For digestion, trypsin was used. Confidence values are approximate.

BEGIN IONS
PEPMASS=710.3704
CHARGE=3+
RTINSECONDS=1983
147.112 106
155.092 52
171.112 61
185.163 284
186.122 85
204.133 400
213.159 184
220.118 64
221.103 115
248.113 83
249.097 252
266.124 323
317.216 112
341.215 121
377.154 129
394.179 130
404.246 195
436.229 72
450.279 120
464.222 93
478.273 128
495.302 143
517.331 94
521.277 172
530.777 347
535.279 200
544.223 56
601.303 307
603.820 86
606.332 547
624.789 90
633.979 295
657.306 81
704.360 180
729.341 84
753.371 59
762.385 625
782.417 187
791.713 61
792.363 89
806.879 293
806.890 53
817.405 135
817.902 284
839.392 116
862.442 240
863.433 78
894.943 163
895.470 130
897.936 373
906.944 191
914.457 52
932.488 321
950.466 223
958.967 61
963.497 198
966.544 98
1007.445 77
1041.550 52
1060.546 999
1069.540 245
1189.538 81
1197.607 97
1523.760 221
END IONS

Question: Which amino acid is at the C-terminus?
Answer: Lysine, K.

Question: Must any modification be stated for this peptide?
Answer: No, nothing to report.

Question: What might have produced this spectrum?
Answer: {"LVQHQPTQHPTSEELSIGK": "99%"}

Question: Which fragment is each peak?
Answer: y1 = 147.112, y2 = 204.133, y3 = 317.216, y4 = 404.246, y5 = 517.331, y8 = 862.442, y9 = 963.497, y10 = 1060.546, y10++ = 530.777, y11 = 1197.607, y14 = 1523.760, y14++ = 762.385, y16++ = 894.943, y17++ = 958.967, b2 = 213.159, b3 = 341.215, b4 = 478.273, b5 = 606.332, b8 = 932.488, b9 = 1069.540, b9++ = 535.279, b14++ = 806.890, b15++ = 863.433, b16++ = 906.944, y2-H2O = 186.122, y14-H2O++ = 753.371, y15-H2O++ = 817.405, y15-NH3++ = 817.902, y17-NH3++ = 950.466, b16-H2O++ = 897.936, a2 = 185.163, a4 = 450.279, a9 = 1041.550, p-H2O+++ = 704.360, int(IG) = 171.112, int(QH) = 266.124, int(QHQ) = 394.179, int(HQPT) = 464.222, int(PTSEE) = 544.223, int(PTSEEL) = 657.306

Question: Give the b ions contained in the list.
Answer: b2, b3, b4, b5, b8, b9, b14, b15 and b16.